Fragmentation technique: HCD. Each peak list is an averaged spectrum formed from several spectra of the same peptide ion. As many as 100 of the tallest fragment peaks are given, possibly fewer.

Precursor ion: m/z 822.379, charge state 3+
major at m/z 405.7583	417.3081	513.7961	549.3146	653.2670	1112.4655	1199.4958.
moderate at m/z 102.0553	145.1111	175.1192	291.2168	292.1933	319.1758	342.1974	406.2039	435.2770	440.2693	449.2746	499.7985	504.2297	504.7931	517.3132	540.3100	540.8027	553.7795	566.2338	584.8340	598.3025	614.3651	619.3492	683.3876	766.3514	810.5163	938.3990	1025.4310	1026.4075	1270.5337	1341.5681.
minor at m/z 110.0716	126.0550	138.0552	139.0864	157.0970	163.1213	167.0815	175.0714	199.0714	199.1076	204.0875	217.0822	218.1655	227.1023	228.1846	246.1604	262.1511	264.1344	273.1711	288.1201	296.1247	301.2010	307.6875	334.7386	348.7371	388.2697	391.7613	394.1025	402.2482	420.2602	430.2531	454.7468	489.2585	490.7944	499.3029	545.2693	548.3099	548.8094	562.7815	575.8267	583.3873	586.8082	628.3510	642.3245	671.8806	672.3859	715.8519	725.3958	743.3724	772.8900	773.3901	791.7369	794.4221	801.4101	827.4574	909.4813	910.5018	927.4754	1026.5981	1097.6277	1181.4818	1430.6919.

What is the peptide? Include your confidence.
[+144.1021]-K[+144.1021]PS[+79.9663]LNSEAASSSDGLSC[+57.0215]GSSR (confidence 99%)

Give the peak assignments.
m/z 102.0553: E immonium
m/z 145.1111: whole tag
m/z 175.0714: int(SS)
m/z 175.1192: y1
m/z 199.0714: int(SE-H2O)
m/z 217.0822: int(SE)
m/z 262.1511: y2
m/z 288.1201: int(SEA)
m/z 292.1933: b3-H3PO4 2+
m/z 348.7371: b4-H3PO4 2+
m/z 405.7583: b5-H3PO4 2+
m/z 406.2039: y4
m/z 417.3081: b1
m/z 449.2746: b6-H3PO4 2+
m/z 454.7468: b5 2+
m/z 489.2585: b6-H2O 2+
m/z 513.7961: b7-H3PO4 2+
m/z 549.3146: b8-H3PO4 2+
m/z 553.7795: b7-H2O 2+
m/z 562.7815: b7 2+
m/z 566.2338: y5
m/z 584.8340: b9-H3PO4 2+
m/z 598.3025: b8 2+
m/z 628.3510: b10-H3PO4 2+
m/z 653.2670: y6
m/z 766.3514: y7
m/z 772.8900: b13-H3PO4 2+
m/z 773.3901: b13-H3PO4 2+ iso1
m/z 801.4101: b14-H3PO4 2+
m/z 938.3990: y9
m/z 1025.4310: y10
m/z 1097.6277: b8-H3PO4
m/z 1112.4655: y11
m/z 1181.4818: y12-H2O
m/z 1199.4958: y12
m/z 1270.5337: y13
m/z 1341.5681: y14